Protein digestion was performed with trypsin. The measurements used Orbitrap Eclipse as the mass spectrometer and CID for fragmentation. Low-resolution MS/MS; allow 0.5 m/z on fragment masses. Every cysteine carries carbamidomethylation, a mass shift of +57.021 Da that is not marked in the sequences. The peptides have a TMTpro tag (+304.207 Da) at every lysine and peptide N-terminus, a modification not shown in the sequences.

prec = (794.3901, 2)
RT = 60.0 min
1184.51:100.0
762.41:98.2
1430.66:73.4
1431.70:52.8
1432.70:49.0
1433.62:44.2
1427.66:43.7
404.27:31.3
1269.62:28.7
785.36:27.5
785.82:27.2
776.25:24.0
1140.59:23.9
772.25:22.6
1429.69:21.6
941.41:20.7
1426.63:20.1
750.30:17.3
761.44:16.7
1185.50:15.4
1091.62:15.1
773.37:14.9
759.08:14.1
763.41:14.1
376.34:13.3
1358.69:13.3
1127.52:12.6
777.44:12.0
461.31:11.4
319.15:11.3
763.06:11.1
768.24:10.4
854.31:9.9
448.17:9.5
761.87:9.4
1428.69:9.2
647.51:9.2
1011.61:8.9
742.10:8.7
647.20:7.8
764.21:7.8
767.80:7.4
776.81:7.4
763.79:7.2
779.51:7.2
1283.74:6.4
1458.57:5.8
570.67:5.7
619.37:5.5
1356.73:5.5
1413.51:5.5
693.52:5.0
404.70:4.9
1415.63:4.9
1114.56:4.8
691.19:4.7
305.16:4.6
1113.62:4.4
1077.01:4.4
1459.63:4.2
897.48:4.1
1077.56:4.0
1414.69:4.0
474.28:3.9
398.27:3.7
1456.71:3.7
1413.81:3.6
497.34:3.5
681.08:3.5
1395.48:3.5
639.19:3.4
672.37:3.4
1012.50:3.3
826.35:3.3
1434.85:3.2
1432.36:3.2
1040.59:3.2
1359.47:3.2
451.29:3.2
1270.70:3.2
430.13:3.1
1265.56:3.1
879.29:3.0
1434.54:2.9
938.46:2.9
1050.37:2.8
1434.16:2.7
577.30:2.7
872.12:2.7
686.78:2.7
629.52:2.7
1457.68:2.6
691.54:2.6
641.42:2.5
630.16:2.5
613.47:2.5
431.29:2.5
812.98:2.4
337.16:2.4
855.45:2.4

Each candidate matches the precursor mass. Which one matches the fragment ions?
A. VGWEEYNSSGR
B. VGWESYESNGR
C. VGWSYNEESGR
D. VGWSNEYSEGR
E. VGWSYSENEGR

Pick C, VGWSYNEESGR. Matches (b and y ions) = 11 for A, 9 for B, 17 for C, 11 for D and 12 for E.

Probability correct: 99%
Assigned peaks: y3 (319.15), a1 (376.34), b1 (404.27), y4-H2O (430.13), y4 (448.17), b2 (461.31), y5 (577.30), a3 (619.37), b3-H2O (629.52), b3 (647.51), precursor-H2O^2 (785.36), y7 (854.31), y7 iso1 (855.45), b5 (897.48), y8 (941.41), b6 (1011.61), b6 iso1 (1012.50), y9 (1127.52), b7 (1140.59), y10 (1184.51), y10 iso1 (1185.50), b8 (1269.62), b8 iso1 (1270.70), b9 (1356.73), b10 (1413.81)